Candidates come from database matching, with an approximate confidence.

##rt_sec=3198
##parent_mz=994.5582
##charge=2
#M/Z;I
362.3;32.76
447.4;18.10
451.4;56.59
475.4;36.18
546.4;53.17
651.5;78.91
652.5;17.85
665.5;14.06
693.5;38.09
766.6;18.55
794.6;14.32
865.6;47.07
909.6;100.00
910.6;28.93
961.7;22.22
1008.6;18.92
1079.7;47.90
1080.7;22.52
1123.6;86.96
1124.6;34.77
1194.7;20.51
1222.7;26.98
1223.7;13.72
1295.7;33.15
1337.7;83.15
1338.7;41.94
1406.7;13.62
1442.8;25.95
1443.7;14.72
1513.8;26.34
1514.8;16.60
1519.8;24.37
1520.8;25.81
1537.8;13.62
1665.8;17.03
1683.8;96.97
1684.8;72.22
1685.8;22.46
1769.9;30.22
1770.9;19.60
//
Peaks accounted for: b1 362.3 | a2 447.4 | y1 451.4 | b2 475.4 | b3 546.4 | y3 651.5 | y3 isotope 652.5 | a4 665.5 | b4 693.5 | y4 766.6 | b5 794.6 | y5 865.6 | b6 909.6 | b6 isotope 910.6 | b7 1008.6 | y7 1079.7 | y7 isotope 1080.7 | b8 1123.6 | b8 isotope 1124.6 | y8 1194.7 | b9 1222.7 | b9 isotope 1223.7 | y9 1295.7 | b10 1337.7 | b10 isotope 1338.7 | b11-H2O 1406.7 | y10 1442.8 | y10 isotope 1443.7 | y11 1513.8 | y11 isotope 1514.8 | b12-H2O 1519.8 | b12 1537.8
Peptide candidates:
- [iTRAQ8plex]-GLAFTDVDVDSIK[iTRAQ8plex] (99%)
Molecular formula: C75[13C]14H146N20[15N]2O28
Calculated mass: 1987.1087 Da
Cleavages seen: 11 of 12
Precursor neutral mass: 1987.102 Da

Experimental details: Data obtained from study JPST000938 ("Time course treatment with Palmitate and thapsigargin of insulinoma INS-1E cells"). The biological material was derived from Rattus rattus. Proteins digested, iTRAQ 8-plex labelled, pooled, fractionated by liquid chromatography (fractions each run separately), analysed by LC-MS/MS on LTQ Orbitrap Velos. Recorded for this sample: material: INS-1E insulinoma cells; strain: INS-1E. Protease: trypsin. Instrument: LTQ Orbitrap Velos (fragmentation by CID). Fragments were measured at unit resolution, so match them within 0.5 m/z.